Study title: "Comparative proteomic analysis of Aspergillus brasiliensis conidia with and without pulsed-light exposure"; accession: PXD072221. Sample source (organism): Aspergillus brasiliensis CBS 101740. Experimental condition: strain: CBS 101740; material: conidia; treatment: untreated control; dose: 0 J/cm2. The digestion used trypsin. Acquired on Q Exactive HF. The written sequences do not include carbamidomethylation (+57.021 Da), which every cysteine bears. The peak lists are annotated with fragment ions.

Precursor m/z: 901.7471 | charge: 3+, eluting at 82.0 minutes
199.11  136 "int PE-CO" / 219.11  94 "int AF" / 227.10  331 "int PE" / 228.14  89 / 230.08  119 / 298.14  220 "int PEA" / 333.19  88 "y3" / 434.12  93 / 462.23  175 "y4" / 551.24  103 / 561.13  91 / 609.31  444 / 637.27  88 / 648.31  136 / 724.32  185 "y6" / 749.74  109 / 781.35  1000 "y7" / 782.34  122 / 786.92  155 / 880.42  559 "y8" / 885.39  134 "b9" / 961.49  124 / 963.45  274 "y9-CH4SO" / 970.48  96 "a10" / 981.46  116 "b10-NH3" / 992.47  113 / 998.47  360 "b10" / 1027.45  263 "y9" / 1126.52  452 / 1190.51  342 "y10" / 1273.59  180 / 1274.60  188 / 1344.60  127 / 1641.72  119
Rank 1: AIINGEGDDLPEAAFYM(+15.99)VGDFESAR
Est. probability: 0.90
Lower-ranked matches: none close
Elemental formula: C118H175N29O42S
Monoisotopic mass: 2702.2170 Da
Error: +0.9 ppm
Protein's organism: Aspergillus brasiliensis
Neutral mass: 2702.219 Da